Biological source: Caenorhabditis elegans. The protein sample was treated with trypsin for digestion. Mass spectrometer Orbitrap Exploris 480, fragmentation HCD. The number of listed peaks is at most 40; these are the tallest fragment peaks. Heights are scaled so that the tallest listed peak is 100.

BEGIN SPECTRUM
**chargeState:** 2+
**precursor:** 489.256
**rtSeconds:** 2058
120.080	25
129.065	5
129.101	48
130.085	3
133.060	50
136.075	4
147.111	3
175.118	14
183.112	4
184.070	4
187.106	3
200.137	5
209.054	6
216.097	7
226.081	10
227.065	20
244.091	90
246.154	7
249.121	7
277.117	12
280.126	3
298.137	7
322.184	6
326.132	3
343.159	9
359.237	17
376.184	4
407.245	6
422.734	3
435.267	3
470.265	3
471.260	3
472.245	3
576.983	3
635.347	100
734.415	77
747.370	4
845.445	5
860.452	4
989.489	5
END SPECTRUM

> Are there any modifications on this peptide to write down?
No, none to report.

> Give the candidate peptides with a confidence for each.
DQVFEIAR
Estimated confidence: 99%

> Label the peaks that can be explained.
175.118 = y1, 246.154 = y2, 359.237 = y3, 635.347 = y5, 734.415 = y6, 244.091 = b2, 343.159 = b3, 470.265 = y4-18, 845.445 = y7-17, 422.734 = y7-18^2, 226.081 = b2-18, 227.065 = b2-17, 326.132 = b3-17, 216.097 = a2, 249.121 = FE-28 internal, 277.117 = FE internal, 376.184 = VFE internal, 120.080 = imm(F)